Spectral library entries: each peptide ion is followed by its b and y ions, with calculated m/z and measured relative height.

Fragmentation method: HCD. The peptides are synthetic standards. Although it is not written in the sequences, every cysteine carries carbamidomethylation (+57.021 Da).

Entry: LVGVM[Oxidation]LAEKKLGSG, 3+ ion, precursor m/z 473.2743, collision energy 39
163.071 40 y2+
213.160 57 b2+
220.093 20 y3+
270.181 11 b3+
295.187 2 y6++
333.177 14 y4+
359.708 4 y7++
369.250 3 b4+
395.227 31 y8++
451.769 26 y9++
461.272 100 y5+
516.285 8 b5+
525.287 50 y10++
543.323 8 b10++
574.821 7 y11++
589.367 60 y6+
603.332 22 y12++
652.866 5 y13++
700.406 14 b7+
718.409 47 y7+
789.446 74 y8+
902.531 31 y9+
1049.566 7 y10+

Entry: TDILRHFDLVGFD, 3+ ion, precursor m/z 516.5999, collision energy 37
134.045 42 y1+
217.082 7 b2+
281.113 7 y2+
330.166 4 b3+
368.709 4 b6++
442.243 3 b7++
499.756 100 b8++
556.298 16 b9++
599.351 4 b5+
736.410 6 b6+
998.505 15 b8+
1111.589 5 b9+
1267.679 4 b11+

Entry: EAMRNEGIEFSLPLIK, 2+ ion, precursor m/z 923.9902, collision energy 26
147.113 19 y1+
260.197 26 y2+
470.334 100 y4+
488.229 3 b4+
515.735 3 b9++
583.418 8 y5+
589.269 8 b10++
632.785 15 b11++
670.450 9 y6+
689.327 10 b12++
731.314 11 b6+
737.853 18 b13++
794.395 11 b14++
817.518 12 y7+
850.937 10 b15++
859.469 15 y15++
901.420 15 b8+
946.561 8 y8+
1030.462 14 b9+
1116.666 7 y10+
1177.531 8 b10+
1264.563 13 b11+
1377.647 72 b12+
1587.784 9 b14+
1700.868 6 b15+

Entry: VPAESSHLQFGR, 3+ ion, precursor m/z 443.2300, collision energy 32
175.119 7 y1+
197.128 7 b2+
232.140 10 y2+
310.679 1 y5++
354.669 1 b7++
379.209 54 y3+
397.208 1 b4+
422.725 11 y7++
466.241 34 y8++
507.267 62 y4+
530.762 37 y9++
548.775 4 b10++
566.281 100 y10++
614.807 27 y11++
620.352 58 y5+
708.331 1 b7+
757.410 22 y6+
844.442 16 y7+
931.474 25 y8+
1060.517 10 y9+
1131.554 7 y10+

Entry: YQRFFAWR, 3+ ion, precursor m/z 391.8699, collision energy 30
175.119 27 y1+
224.619 3 b3++
292.129 2 b2+
298.153 1 b4++
361.198 22 y2+
363.690 1 y5++
432.235 43 y3+
441.740 29 y6++
448.230 10 b3+
505.770 100 y7++
579.304 19 y4+
595.299 5 b4+
726.372 16 y5+
742.367 1 b5+

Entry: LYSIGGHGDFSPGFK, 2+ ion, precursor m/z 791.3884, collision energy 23
147.113 11 y1+
277.155 14 b2+
364.187 17 b3+
448.255 38 y4+
496.235 6 y9++
524.746 4 y10++
535.287 11 y5+
553.257 22 y11++
609.799 32 y12++
644.801 5 b13++
653.315 100 y13++
682.356 21 y6+
718.336 6 b14++
728.373 16 b7+
734.846 28 y14++
797.383 7 y7+
854.404 34 y8+
900.421 15 b9+
991.463 14 y9+
1047.489 8 b10+
1048.485 18 y10+
1105.506 56 y11+
1134.521 29 b11+
1218.590 8 y12+
1288.596 6 b13+
1305.622 20 y13+
1435.664 10 b14+

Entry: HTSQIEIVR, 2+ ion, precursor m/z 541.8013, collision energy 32
175.119 26 y1+
239.114 46 b2+
274.187 3 y2+
326.146 2 b3+
387.271 7 y3+
454.204 2 b4+
516.314 10 y4+
567.289 3 b5+
629.398 13 y5+
696.331 4 b6+
757.457 12 y6+
809.415 4 b7+
844.489 100 y7+
945.536 81 y8+

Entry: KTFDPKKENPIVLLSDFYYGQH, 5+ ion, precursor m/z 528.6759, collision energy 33
156.077 100 y1+
230.150 4 b2+
252.614 15 y4++
284.135 5 y2+
334.145 10 y5++
341.157 60 y3+
377.218 2 b3+
395.880 1 b10+++
407.680 3 y6++
433.575 5 b11+++
466.598 8 b12+++
492.245 59 b4+
504.220 76 y4+
504.292 6 b13+++
541.987 1 b14+++
544.790 2 b9++
570.998 1 b15+++
593.317 3 b10++
649.859 11 b11++
658.363 1 b17+++
667.283 21 y5+
699.393 27 b12++
717.393 1 b6+
755.935 33 b13++
812.477 8 b14++
814.352 3 y6+
855.993 2 b15++
913.507 13 b16++
929.379 1 y7+
987.041 1 b17++
1016.411 2 y8+
1088.573 1 b9+
1129.495 1 y9+

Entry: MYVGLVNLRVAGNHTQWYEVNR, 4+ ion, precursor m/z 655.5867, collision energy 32
175.119 41 y1+
295.111 100 b2+
388.230 19 y3+
517.273 26 y4+
585.310 8 b16+++
647.337 10 b17+++
680.336 65 y5+
686.021 10 y17+++
702.326 10 y11++
742.722 75 y19+++
762.909 22 b14++
775.745 71 y20+++
813.433 11 b15++
866.416 86 y6+
978.993 27 y16++
994.474 56 y7+
1028.527 24 y17++
1095.522 46 y8+
1113.580 38 y19++

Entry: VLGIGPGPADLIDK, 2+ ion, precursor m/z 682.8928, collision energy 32
147.113 20 y1+
213.160 42 b2+
262.140 12 y2+
270.181 85 b3+
383.265 8 b4+
386.216 6 y7++
463.253 27 y9++
488.308 6 y4+
491.764 25 y10++
576.817 6 y12++
603.335 6 y5+
674.372 9 y6+
771.425 17 y7+
828.446 18 y8+
925.499 62 y9+
982.520 100 y10+
1152.626 27 y12+

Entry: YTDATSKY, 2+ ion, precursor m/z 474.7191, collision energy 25
182.081 60 y1+
265.118 43 b2+
310.176 8 y2+
380.145 9 b3+
397.208 9 y3+
498.256 9 y4+
569.293 18 y5+
684.320 100 y6+
785.368 50 y7+

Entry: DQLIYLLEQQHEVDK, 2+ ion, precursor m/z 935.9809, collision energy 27
147.113 6 y1+
244.093 70 b2+
262.140 15 y2+
357.177 100 b3+
361.208 9 y3+
470.261 36 b4+
490.251 9 y4+
563.280 1 y9++
619.822 3 y10++
627.310 15 y5+
633.324 20 b5+
701.354 13 y11++
746.408 18 b6+
755.368 8 y6+
757.896 13 y12++
814.438 12 y13++
859.492 7 b7+
878.467 5 y14++
883.427 12 y7+
988.535 4 b8+
1012.469 31 y8+
1116.594 1 b9+
1125.553 38 y9+
1238.638 31 y10+
1244.652 1 b10+
1381.711 2 b11+
1401.701 56 y11+
1510.754 4 b12+
1514.785 12 y12+
1609.822 4 b13+
1627.869 3 y13+
1724.849 2 b14+